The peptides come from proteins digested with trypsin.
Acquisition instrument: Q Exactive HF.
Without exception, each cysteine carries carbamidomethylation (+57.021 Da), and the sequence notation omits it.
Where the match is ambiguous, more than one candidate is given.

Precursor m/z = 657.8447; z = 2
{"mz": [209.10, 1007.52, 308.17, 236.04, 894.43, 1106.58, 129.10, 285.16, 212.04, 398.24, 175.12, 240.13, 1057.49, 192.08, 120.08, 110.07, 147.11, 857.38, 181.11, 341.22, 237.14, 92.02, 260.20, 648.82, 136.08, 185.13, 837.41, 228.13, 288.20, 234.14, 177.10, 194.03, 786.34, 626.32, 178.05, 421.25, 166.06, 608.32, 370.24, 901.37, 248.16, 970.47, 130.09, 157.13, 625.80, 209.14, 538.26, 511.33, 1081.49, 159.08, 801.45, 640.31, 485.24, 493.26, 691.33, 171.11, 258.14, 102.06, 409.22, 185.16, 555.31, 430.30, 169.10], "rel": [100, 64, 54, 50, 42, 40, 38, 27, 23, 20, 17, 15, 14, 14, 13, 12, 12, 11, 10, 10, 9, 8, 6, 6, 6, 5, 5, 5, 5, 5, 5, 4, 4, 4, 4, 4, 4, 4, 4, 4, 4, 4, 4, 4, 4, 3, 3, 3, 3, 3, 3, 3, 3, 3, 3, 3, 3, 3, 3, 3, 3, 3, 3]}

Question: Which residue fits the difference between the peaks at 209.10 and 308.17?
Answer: A residue mass of 99.07, that of valine (V), matches the observed gap of 99.07.

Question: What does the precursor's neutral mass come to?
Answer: Neutral mass: 1313.675 Da; formula: (m/z − 1.00728) × 2.

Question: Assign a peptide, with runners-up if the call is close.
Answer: AHVLGAVEEYAR (prob. 0.99)

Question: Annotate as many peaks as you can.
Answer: y1 175.12, y3 409.22, y4 538.26, y7 837.41, y8 894.43, y9 1007.52, y10 1106.58, b2 209.10, b3 308.17, b4 421.25, a2 181.11, int. LG 171.11, int. HV-CO 209.14, int. GAV 228.13, int. HV 237.14, int. VLGA 341.22, Imm-E 102.06, Imm-H 110.07, Imm-Y 136.08

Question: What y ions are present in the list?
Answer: y1, y3, y4, y7, y8, y9 and y10.

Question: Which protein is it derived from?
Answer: Hydrolase (FRAAL6032, Q0RD18), residues 262 to 273.

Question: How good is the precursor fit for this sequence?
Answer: The calculated m/z is 657.8437, so the error is +1.6 ppm.

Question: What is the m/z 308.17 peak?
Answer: Peak at m/z 308.17, assigned b3: the first 3 residues (AHV), charge 1+.